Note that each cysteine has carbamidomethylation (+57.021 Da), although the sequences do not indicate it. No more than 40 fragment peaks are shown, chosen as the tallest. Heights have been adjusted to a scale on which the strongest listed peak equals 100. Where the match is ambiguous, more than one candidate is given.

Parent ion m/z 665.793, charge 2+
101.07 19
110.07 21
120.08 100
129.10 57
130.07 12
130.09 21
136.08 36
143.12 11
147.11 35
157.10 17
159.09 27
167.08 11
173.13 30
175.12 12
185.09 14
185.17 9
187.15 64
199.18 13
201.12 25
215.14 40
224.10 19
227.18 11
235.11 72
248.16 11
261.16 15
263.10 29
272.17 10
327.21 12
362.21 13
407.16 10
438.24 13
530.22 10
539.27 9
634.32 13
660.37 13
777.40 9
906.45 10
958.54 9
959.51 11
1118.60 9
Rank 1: DFFMNHFMNK - probable, 90%
Bond coverage: 4 of 9 | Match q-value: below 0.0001 | From protein: Mmc1 C-terminal domain-containing protein (CAALFM_C200590WA, A0A1D8PG47) | Position in protein: 362-371
Annotated peaks: imm H at 110.07, imm F at 120.08, y(1)-H2O at 129.10, y(1)-NH3 at 130.09, y(1) at 147.11, a(2) at 235.11, y(2) at 261.16, b(2) at 263.10, internal FMNH at 530.22, y(4) at 539.27

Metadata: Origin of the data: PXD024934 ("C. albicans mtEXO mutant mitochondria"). The sample was sourced from Candida albicans. Experimental condition: material: isolated mitochondria; extract: FASP trypsin digest. For digestion, trypsin was used. The mass spectrometer used was LTQ Orbitrap Elite, with HCD as the fragmentation method.